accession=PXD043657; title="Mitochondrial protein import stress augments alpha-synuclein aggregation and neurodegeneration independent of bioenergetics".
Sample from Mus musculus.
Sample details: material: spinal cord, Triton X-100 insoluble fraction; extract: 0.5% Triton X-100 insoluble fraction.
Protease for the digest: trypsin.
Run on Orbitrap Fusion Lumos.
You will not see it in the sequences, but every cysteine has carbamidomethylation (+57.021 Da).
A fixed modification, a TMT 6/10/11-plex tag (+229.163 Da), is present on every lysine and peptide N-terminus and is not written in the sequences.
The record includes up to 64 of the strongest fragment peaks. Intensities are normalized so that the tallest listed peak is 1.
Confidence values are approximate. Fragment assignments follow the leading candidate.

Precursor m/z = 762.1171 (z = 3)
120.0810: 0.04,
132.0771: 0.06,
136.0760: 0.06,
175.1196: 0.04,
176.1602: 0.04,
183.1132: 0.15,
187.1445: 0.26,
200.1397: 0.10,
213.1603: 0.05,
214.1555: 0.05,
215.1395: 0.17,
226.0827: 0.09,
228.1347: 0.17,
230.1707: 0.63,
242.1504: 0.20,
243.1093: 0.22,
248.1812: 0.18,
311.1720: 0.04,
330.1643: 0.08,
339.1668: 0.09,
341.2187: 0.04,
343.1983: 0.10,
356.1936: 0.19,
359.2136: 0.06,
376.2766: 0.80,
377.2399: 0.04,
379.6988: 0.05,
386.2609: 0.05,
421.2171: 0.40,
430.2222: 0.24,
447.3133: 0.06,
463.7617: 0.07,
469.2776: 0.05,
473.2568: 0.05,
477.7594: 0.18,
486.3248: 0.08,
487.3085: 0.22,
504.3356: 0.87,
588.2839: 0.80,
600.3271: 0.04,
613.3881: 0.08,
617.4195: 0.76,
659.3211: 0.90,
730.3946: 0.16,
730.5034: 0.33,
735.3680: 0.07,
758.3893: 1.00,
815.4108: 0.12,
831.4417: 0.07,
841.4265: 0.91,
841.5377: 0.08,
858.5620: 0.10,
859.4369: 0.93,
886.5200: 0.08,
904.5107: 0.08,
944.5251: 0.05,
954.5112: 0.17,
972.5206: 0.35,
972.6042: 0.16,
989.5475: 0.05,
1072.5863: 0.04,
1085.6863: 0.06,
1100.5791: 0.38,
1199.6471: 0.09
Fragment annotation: y1 (376.2766) | y2 (504.3356) | y3 (617.4195) | y4 (730.5034) | y5 (858.5620) | y6 (972.6042) | y7 (1085.6863) | b1 (359.2136) | b2 (473.2568) | b3 (588.2839) | b4 (659.3211) | b5 (758.3893) | b6 (859.4369) | b7 (972.5206) | b8 (1100.5791) | b9 (1199.6471) | y2-H2O (486.3248) | y2-NH3 (487.3085) | y5-NH3 (841.5377) | b6-H2O (841.4265) | b7-H2O (954.5112) | a5 (730.3946) | a6 (831.4417) | a7 (944.5251) | a8 (1072.5863) | int(TI-CO) (187.1445) | int(QV-CO) (200.1397) | int(VL) (213.1603) | int(IQ-CO) (214.1555) | int(TI) (215.1395) | int(QV) (228.1347) | int(IQ) (242.1504) | int(NQ) (243.1093) | int(IQV) (341.2187) | int(TIQ) (343.1983) | int(LNQ) (356.1936) | int(LNQL) (469.2776) | intact tag (230.1707)
Rank 1: ENDAVTIQVLNQLIQK
How sure: 0.99
Elemental formula: C95[13C]8H176N24[15N]2O31
Precursor mass error: +4.0 ppm
Share of listed intensity explained: 82%
Cleavages seen: 15 of 15
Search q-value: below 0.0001
Observed mass: 2283.329 Da
Order not fixed by the main ion series: none